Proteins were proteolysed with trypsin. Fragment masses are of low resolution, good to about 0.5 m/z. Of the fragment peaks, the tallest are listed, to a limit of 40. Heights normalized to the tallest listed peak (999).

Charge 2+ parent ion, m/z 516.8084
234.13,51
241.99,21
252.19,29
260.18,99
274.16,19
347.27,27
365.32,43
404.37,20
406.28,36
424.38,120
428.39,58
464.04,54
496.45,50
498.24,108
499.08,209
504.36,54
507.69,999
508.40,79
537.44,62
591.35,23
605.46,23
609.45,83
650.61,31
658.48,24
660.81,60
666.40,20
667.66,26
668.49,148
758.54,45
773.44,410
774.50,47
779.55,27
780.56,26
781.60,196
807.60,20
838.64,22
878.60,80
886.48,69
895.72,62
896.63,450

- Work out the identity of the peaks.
  y4 = 424.38 | y5 = 537.44 | y6 = 668.49 | y7 = 781.60 | y8 = 896.63 | b2 = 252.19 | b3 = 365.32 | b4 = 496.45 | b5 = 609.45 | b7 = 807.60 | y4-H2O = 406.28 | y5-H2O^2+ = 260.18 | b3-H2O = 347.27 | b5-H2O = 591.35 | a7 = 779.55 | p-H2O^2+ = 507.69

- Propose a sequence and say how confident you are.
  K(+8.01)DIMLPTAK(+8.01)
Confidence: 0.99
Close rivals: none

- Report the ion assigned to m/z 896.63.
  Assignment for m/z 896.63: y8, i.e. the last 8 residues (DIMLPTAK), charge 1+.

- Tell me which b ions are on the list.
  b2, b3, b4, b5 and b7.

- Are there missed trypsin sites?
  There are none.